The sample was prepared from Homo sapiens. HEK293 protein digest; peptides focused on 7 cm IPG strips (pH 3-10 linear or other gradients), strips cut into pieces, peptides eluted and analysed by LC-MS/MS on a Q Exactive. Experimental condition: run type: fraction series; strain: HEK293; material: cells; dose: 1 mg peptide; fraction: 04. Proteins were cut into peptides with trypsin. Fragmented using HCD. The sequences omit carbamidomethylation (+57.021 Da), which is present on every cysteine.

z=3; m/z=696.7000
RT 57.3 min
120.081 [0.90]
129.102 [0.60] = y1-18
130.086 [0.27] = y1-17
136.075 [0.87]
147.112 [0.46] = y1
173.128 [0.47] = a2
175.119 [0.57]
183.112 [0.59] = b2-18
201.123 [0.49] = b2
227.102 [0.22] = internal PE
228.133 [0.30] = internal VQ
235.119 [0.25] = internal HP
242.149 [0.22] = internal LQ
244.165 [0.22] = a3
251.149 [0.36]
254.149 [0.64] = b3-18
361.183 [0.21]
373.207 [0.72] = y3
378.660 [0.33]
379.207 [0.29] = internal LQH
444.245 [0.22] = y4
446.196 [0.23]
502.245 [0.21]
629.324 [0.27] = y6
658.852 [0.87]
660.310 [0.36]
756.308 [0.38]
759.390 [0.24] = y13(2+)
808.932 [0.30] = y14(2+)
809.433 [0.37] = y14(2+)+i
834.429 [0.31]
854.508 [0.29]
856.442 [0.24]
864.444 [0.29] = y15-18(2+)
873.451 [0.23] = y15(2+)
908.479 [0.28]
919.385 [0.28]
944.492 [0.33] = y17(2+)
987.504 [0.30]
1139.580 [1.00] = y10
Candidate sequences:
1) LSAAQ(deam)VLQHPWVQGQAPEK [likely, 70%]
2) LSAAQVLQHPWVQGQAPEK picked at isotope +1 [unlikely, 25%]
Either deamidation, or the instrument picked a heavier isotope.
Protein match: MAP kinase-interacting serine/threonine-protein kinase 1 (MKNK1, Q9BUB5)
Position in protein: 363-381
Observed mass: 2087.078 Da